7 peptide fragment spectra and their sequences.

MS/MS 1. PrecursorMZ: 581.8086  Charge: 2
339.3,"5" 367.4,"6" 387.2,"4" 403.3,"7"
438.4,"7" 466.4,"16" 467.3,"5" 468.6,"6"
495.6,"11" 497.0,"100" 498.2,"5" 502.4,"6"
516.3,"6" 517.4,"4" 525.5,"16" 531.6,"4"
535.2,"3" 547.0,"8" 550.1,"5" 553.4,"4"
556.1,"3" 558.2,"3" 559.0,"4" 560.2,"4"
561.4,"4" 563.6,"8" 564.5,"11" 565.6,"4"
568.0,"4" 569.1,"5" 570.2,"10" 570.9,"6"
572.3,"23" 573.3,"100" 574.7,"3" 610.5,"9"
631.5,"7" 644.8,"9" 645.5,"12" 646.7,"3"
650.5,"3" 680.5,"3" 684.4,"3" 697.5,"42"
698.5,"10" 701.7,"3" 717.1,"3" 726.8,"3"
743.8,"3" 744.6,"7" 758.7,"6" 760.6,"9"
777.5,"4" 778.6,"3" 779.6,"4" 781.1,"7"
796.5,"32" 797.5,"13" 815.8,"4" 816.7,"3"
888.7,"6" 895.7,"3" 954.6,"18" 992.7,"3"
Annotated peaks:
339.3 a4
367.4 b4
438.4 y3
466.4 b5
467.3 b5 M+1
495.6 y4
497.0 y9^2
525.5 y10^2
553.4 b6
610.5 y5
650.5 b7-H2O
697.5 y6
698.5 y6 M+1
796.5 y7
797.5 y7 M+1
895.7 y8
992.7 y9
Best candidate: LGPVVSDGQYK
Confidence: very strong, 99%
Formula: C52H83N13O17 | Mass error: -0.3 ppm | Backbone bonds with an ion: 8 of 10 | Protein: Aldehyde dehydrogenase domain-containing protein (SELMODRAFT_174224, D8RTU8)

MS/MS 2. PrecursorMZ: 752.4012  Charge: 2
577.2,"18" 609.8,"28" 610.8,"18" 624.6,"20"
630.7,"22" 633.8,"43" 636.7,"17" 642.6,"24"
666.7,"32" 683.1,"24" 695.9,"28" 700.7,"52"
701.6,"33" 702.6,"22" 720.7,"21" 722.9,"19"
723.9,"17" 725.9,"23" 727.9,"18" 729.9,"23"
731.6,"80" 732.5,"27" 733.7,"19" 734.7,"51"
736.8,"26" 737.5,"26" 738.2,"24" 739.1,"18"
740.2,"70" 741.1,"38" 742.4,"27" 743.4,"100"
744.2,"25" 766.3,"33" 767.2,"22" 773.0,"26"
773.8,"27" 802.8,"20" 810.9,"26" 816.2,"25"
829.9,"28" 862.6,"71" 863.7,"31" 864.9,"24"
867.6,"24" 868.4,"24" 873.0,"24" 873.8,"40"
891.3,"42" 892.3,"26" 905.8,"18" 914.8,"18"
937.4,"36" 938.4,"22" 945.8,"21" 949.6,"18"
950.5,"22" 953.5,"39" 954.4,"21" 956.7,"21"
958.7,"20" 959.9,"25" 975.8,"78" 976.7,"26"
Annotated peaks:
624.6 b6-H2O
642.6 b6
731.6 y6
732.5 y6 M+1
743.4 precursor-H2O^2
862.6 y7
863.7 y7 M+1
975.8 y8
976.7 y8 M+1
Best candidate: INTSLIMPDVSWK
Confidence: strong, 85%
Formula: C68H110N16O20S | Mass error: +5.0 ppm | Backbone bonds with an ion: 3 of 12 | Protein: NAD-dependent epimerase/dehydratase domain-containing protein (SELMODRAFT_179226, D8SF21)

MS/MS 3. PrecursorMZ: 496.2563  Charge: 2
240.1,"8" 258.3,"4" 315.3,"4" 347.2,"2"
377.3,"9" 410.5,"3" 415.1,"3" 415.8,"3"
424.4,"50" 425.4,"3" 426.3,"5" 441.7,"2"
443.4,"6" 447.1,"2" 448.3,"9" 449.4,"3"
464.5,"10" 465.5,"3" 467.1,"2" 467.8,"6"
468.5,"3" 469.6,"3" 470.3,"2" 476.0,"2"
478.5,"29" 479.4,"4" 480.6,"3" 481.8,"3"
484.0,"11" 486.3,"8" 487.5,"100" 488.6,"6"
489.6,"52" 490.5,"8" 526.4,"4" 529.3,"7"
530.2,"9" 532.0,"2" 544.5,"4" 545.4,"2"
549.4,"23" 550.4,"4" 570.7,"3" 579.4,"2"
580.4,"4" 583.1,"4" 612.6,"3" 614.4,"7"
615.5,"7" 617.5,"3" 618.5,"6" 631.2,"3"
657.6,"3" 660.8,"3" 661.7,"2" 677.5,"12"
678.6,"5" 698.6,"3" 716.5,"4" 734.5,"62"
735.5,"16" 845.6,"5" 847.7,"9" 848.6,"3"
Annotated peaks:
315.3 b4
377.3 y3
424.4 y8^2
426.3 b5-NH3
443.4 b5
448.3 y4
449.4 y4 M+1
487.5 precursor-H2O^2
526.4 b6-H2O
544.5 b6
549.4 y5
550.4 y5 M+1
677.5 y6
678.6 y6 M+1
734.5 y7
735.5 y7 M+1
845.6 b9
847.7 y8
848.6 y8 M+1
Best candidate: GSLGQTATEK
Confidence: very strong, 99%
Formula: C40H70N12O17 | Mass error: -0.1 ppm | Backbone bonds with an ion: 7 of 9

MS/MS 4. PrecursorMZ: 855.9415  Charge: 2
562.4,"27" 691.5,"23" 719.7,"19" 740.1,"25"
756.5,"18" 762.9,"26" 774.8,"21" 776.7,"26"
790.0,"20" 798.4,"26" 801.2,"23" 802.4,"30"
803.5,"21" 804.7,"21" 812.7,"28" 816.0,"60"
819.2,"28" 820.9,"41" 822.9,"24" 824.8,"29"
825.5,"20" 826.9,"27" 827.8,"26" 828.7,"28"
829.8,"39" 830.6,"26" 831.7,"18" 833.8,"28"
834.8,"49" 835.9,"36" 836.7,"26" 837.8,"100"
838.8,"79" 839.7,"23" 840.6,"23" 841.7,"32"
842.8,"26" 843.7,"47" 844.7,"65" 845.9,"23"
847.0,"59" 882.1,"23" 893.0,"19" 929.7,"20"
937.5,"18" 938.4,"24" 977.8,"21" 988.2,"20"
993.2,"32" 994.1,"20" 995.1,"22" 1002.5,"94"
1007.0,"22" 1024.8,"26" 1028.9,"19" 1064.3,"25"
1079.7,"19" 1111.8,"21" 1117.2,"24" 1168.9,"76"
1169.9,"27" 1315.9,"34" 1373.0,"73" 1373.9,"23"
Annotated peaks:
719.7 y7
820.9 y17^2
847.0 precursor-H2O^2
1024.8 y10
1111.8 y11
1168.9 y12
1169.9 y12 M+1
1315.9 y13
1373.0 y14
1373.9 y14 M+1
Best candidate: APAVGFGSGTFTSAAEIK
Confidence: strong, 90%
Formula: C77H119N19O25 | Mass error: +3.5 ppm | Backbone bonds with an ion: 7 of 17 | Protein: NADP-dependent oxidoreductase domain-containing protein (SELMODRAFT_128804, D8SZR4)

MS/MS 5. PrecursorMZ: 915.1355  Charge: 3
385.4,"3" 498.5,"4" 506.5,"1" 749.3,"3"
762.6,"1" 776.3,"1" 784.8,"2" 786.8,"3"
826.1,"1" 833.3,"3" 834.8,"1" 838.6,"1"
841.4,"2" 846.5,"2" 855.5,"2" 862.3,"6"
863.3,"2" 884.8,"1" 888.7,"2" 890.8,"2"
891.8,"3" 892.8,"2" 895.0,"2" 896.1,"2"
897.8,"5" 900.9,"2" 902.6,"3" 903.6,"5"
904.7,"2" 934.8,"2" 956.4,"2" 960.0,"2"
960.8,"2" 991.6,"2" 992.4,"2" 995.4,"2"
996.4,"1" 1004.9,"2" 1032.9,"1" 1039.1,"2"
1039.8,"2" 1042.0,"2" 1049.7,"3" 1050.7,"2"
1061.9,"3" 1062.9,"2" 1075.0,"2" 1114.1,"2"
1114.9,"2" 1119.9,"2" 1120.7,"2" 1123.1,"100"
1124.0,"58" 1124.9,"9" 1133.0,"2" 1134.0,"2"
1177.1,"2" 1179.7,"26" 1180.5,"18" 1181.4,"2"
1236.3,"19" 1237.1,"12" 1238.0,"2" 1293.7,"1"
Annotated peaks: none made
Best candidate: ASELVYVAEGTISAGFVDTNNVLFAR
Confidence: strong, 90%
Formula: C123H191N31O40 | Mass error: -0.7 ppm | Backbone bonds with an ion: 0 of 25 | Protein: Germin-like protein (SELMODRAFT_229747, D8TCF8)

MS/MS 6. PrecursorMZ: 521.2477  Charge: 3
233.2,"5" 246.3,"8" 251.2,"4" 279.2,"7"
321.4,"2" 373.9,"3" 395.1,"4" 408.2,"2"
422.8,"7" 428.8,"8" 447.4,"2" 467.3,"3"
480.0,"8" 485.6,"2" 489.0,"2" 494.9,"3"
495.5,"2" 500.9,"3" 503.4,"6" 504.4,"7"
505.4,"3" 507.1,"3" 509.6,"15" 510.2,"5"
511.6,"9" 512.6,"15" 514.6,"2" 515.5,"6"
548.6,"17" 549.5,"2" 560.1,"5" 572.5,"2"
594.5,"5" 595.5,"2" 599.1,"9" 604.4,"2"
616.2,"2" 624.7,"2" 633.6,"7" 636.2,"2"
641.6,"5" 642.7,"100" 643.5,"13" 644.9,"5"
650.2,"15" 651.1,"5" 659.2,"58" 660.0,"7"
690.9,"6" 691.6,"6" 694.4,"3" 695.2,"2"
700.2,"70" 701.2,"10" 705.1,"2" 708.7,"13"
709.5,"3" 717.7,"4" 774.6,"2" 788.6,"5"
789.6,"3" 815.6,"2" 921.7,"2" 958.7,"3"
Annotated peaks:
246.3 y2
251.2 a2
279.2 b2
467.3 b4
480.0 y8^2
504.4 y4
548.6 y9^2
594.5 b10^2
599.1 y10^2
641.6 y5
642.7 y11^2
650.2 b11-H2O^2
659.2 b11^2
700.2 y12^2
708.7 b12^2
774.6 b7
788.6 y6
789.6 y6 M+1
958.7 y8
Best candidate: YDSTHGIFHEEVK
Confidence: very strong, 99%
Formula: C70H100N18O23 | Mass error: +0.3 ppm | Backbone bonds with an ion: 11 of 12

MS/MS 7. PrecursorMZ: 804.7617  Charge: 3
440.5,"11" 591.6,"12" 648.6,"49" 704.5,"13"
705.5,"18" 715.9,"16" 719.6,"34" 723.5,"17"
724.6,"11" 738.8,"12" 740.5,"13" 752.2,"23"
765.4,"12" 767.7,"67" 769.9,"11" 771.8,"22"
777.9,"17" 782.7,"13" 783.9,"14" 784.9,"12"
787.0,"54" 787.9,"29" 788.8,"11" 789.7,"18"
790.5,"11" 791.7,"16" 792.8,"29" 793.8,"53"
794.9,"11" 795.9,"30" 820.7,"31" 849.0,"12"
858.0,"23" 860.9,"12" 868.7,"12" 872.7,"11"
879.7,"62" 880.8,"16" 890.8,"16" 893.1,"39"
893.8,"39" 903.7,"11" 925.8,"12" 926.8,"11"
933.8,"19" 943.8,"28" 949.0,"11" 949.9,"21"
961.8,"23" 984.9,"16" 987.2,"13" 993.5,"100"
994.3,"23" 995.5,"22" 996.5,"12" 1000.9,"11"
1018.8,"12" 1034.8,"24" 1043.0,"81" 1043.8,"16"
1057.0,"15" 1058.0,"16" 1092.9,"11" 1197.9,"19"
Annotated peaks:
765.4 y7-NH3 or y13^2
767.7 b14^2
793.8 y14^2
879.7 y8
880.8 y8 M+1
893.1 y16^2
993.5 y18^2
1043.0 y19^2
Best candidate: NDVVSLAQGVVHWQPPPQALEK
Confidence: strong, 90%
Formula: C109H170N30O32 | Mass error: +1.5 ppm | Backbone bonds with an ion: 5 of 21

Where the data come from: Biological source: Selaginella moellendorffii. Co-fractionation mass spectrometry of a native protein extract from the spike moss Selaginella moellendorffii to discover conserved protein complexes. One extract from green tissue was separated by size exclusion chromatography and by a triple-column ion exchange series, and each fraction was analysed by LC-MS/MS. Protease: trypsin. The instrument was Orbitrap Fusion Lumos. Fragment masses are of low resolution, good to about 0.5 m/z.